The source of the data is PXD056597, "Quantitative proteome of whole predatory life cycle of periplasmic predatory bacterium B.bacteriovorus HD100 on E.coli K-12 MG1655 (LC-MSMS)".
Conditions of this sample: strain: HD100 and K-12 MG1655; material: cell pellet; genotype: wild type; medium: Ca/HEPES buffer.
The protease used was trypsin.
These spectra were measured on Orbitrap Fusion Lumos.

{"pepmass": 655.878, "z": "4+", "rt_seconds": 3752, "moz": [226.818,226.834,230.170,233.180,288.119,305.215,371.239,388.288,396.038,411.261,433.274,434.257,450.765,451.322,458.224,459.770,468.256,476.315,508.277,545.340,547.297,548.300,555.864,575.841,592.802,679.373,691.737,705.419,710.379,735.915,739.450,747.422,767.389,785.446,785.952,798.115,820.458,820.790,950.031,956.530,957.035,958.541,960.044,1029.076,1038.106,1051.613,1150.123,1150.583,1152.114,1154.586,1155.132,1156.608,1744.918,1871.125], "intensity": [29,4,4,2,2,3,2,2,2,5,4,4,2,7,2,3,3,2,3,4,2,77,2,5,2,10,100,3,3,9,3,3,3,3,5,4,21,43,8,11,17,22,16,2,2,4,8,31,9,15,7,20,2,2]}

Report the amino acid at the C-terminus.
R (arginine).

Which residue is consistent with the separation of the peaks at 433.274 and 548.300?
For a gap of 115.026, the match is aspartate (D), with residue mass 115.027.

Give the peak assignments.
y15³⁺ at 691.737 | b2 at 548.300 | b9²⁺ at 679.373 | b10²⁺ at 735.915 | b14²⁺ at 950.031 | b11²⁺ iso1 at 785.952 | y7²⁺ at 575.841 | y4²⁺ at 411.261 | b1 at 433.274 | y6 at 1051.613 | b11²⁺ at 785.446 | y3-NH3 at 705.419 | int(DPVR) at 468.256 | tag ion at 305.215 | b6²⁺ at 508.277 | y10²⁺ at 739.450 | int(DQTL) at 458.224 | b5²⁺ at 450.765

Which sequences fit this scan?
[TMTpro]-QDPVRDQTLIVTEVK[TMTpro]DR
Certainty: 99%

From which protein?
SigmaB regulation protein RsbU (rsbU, Q6MQB5), residues 274 to 290.

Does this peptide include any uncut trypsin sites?
The number of missed sites is 2: after R5 and K15.

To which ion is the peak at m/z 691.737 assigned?
The ion y15³⁺ gives the peak at m/z 691.737; it corresponds to the last 15 residues (PVRDQTLIVTEVKDR), charge 3+.

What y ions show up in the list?
y4, y6, y7, y10 and y15.